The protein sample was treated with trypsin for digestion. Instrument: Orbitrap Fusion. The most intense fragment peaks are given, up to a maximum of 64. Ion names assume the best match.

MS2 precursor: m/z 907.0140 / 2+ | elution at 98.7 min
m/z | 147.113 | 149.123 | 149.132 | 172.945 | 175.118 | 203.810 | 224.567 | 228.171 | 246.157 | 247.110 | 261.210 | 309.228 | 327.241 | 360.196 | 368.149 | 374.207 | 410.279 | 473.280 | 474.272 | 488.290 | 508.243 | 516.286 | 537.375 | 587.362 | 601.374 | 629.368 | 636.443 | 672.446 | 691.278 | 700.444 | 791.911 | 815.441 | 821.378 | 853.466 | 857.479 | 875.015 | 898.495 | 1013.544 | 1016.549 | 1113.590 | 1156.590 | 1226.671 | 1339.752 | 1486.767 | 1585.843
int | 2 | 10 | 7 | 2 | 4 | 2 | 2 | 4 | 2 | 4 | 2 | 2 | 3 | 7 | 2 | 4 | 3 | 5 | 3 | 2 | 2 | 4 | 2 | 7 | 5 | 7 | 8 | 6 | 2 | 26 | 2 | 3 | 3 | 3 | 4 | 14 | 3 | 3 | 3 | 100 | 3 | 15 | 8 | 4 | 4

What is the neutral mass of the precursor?
1812.013 Da; that is (m/z − 1.00728) times 2.

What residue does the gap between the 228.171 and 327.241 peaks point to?
That is a gap of 99.070, so it matches valine (V) (residue mass 99.068).

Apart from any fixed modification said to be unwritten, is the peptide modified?
Yes, this peptide has oxidation on M4.

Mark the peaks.
175.118 is y(1) +R, 246.157 is y(2) +A, 1016.549 is y(9), 1113.590 is y(10) +P, 1226.671 is y(11) +I, 1339.752 is y(12) +L, 1486.767 is y(13) +M(ox), 1585.843 is y(14) +V, 857.479 is y(15)++ +K, 228.171 is b(2) +VK, 327.241 is b(3) +V, 474.272 is b(4) +M(ox), 587.362 is b(5) +L, 700.444 is b(6) +I, 309.228 is b(3)-H2O, 636.443 is b(6)-CH4SO, 672.446 is a(6), 875.015 is parent-CH4SO++, 898.495 is parent-NH3++, 247.110 is int. VM(ox), 360.196 is int. VM(ox)L, 374.207 is int. M(ox)LI, 473.280 is int. VM(ox)LI, 488.290 is int. KVM(ox)L

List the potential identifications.
VKVM(ox)LIPTNEELAIAR
Assignment confidence: 99%
Other contenders: none close

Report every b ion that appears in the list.
b2, b3, b4, b5 and b6.